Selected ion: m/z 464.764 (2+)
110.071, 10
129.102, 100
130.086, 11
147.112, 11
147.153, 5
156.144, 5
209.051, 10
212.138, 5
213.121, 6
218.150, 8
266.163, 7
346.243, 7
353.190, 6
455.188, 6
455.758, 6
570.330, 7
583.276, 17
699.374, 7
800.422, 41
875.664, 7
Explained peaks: 129.102 -> y(1)-H2O+, 800.422 -> y(7)+, 583.276 -> b(5)+, 130.086 -> y(1)-NH3+, 147.112 -> y(1)+, 110.071 -> imm H, 218.150 -> y(2)+, 699.374 -> y(6)+, 346.243 -> y(3)+, 570.330 -> y(5)+, 353.190 -> int(SHK), 455.758 -> p-H2O++, 455.188 -> int(TESH), 213.121 -> b(2)-NH3+, 212.138 -> b(2)-H2O+
Best candidate: KTESHKAK
How sure: 0.99
Modified residues: none
Molecular formula: C39H69N13O13
Theoretical neutral mass: 927.5138 Da
Backbone bonds with an ion: 6 of 7
Measured neutral mass: 927.513 Da
Order not shown by the fragments: S4-H5

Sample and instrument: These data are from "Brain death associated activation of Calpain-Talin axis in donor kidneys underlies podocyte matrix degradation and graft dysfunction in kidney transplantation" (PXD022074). Derived from Homo sapiens. Conditions of this sample: run type: fraction series; material: kidney cortex biopsy, pooled; fraction: gel slice 22. Enzyme used for proteolysis: trypsin. For these measurements the instrument was Q Exactive HF.